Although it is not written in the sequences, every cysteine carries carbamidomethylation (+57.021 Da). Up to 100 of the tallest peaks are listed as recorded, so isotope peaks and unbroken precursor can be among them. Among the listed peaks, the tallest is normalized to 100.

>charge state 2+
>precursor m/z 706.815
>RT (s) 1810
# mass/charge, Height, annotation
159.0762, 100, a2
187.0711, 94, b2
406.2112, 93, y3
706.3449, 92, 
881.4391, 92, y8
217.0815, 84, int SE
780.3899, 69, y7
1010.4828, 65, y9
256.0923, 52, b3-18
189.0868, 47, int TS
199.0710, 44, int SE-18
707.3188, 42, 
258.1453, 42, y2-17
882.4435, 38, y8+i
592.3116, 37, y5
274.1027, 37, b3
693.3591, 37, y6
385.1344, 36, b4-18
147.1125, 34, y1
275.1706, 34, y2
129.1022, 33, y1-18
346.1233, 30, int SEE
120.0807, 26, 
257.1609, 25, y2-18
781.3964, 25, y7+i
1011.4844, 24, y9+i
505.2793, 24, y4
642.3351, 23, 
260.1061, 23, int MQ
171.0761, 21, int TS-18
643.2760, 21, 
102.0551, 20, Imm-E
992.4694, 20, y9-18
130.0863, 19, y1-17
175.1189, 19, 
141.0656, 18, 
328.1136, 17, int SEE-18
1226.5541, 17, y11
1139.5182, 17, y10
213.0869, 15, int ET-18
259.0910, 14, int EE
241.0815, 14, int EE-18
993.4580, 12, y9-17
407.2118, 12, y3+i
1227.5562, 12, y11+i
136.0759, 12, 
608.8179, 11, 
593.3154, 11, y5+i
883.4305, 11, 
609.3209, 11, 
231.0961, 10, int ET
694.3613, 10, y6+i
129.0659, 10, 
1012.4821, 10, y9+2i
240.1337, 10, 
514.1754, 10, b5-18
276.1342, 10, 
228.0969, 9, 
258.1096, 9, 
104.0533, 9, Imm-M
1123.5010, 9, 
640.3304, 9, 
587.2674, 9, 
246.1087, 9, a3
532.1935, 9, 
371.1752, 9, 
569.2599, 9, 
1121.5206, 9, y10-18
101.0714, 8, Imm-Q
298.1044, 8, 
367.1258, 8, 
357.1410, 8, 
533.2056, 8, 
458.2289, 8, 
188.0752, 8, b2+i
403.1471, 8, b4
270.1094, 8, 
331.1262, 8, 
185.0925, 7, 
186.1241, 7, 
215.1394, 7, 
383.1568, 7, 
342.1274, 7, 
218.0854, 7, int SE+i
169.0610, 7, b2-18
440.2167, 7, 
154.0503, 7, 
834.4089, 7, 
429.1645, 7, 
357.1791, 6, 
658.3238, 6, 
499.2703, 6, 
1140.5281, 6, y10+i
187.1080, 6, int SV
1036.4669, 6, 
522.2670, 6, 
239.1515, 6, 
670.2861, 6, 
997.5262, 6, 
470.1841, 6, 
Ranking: {"DASEETSTSVMQK": "secure, 99%"}
Mods: none
Chemical formula: C55H93N15O26S
Explained intensity: 74%
Cleavages seen: 11 of 12
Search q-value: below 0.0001
Neutral mass: 1411.615 Da
Order not fixed by the main ion series: D1-A2

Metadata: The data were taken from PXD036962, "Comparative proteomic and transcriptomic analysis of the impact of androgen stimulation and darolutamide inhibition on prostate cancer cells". The sample was prepared from Homo sapiens. Conditions of this sample: strain: VCaP; material: prostate cancer cell line. Protease: trypsin. Tandem mass spectra were obtained on Q Exactive Plus by means of HCD fragmentation.